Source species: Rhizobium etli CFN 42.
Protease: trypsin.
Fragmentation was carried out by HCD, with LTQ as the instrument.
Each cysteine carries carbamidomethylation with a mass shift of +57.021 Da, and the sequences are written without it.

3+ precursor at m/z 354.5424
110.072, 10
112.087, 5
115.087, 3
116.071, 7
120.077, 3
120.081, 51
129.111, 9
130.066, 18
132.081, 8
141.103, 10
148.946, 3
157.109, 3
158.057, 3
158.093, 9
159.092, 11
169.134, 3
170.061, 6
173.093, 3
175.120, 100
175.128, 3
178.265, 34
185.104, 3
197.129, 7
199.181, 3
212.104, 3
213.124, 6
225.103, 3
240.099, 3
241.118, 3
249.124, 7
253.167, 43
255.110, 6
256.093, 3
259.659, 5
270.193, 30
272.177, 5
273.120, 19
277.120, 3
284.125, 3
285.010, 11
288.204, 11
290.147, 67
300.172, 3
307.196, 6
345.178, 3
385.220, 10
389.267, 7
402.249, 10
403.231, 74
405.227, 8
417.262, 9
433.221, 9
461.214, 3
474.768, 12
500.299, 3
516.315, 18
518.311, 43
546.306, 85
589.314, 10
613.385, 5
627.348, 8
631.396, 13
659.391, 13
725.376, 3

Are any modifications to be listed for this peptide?
No, none.

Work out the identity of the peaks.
{"175.120": "y1+", "290.147": "y2+", "403.231": "y3+", "516.315": "y4+", "474.768": "y7++", "270.193": "b2+", "417.262": "b3+", "546.306": "b4+", "659.391": "b5+", "157.109": "y1-H2O+", "158.093": "y1-NH3+", "273.120": "y2-NH3+", "385.220": "y3-H2O+", "627.348": "y5-H2O+", "253.167": "b2-NH3+", "389.267": "a3+", "518.311": "a4+", "631.396": "a5+", "249.124": "internal FE-CO", "277.120": "internal FE", "433.221": "internal RFE", "112.087": "R-NH3 immonium", "120.081": "F immonium"}

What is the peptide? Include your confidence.
IRFELIDR, probability 0.99

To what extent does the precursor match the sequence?
Computed m/z 354.5416, giving +2.3 ppm error.

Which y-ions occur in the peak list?
y1, y2, y3, y4 and y7.